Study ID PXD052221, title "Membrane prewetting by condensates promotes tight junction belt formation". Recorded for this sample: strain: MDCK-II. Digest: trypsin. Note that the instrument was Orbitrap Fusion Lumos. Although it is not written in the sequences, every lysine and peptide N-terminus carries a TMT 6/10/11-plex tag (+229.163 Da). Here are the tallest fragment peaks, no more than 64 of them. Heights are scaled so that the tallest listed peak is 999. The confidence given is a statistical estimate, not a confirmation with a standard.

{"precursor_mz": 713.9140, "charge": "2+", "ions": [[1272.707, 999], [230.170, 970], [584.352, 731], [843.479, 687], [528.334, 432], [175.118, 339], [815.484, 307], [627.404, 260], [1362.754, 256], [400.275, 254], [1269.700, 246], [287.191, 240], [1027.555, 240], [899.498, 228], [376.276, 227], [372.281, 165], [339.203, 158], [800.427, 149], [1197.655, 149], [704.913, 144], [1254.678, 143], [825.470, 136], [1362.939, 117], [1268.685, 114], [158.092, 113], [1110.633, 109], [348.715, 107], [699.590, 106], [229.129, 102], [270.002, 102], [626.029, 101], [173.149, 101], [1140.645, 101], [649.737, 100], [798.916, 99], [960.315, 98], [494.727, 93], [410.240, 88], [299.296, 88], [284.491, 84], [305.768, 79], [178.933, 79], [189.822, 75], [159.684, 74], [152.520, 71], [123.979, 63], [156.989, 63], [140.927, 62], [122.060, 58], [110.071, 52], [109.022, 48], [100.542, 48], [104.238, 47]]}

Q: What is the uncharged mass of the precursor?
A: 1425.813 Da, which is the difference m/z − 1.00728 multiplied by 2.

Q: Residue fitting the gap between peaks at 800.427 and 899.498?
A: The gap is 99.071, which matches valine (V), residue mass 99.068.

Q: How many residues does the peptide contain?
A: The peptide has 12 residues.

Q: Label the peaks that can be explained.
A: 158.092 [y1-NH3] | 175.118 [y1] | 229.129 [y2-NH3] | 230.170 [whole tag] | 287.191 [b1] | 339.203 [internal PLGA] | 372.281 [a2] | 400.275 [b2] | 410.240 [internal PLGAA] | 528.334 [b3] | 584.352 [y6] | 627.404 [b4] | 704.913 [p-H2O^2] | 800.427 [y8] | 815.484 [a6] | 825.470 [b6-H2O] | 843.479 [b6] | 899.498 [y9] | 1027.555 [y10] | 1110.633 [b9] | 1140.645 [y11]

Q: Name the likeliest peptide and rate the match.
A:
1. GLQVSEPLGAAR, 0.99

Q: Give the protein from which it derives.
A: Calmodulin-lysine N-methyltransferase (CAMKMT, A0A8C0NET7), residues 29 to 40 (not unique: other genes encoding it, 1).

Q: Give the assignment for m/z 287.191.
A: m/z 287.191 is assigned as b1, that is, the first residue (G), charge 1+.

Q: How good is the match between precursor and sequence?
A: A theoretical m/z of 713.9144 puts the error at -0.6 ppm.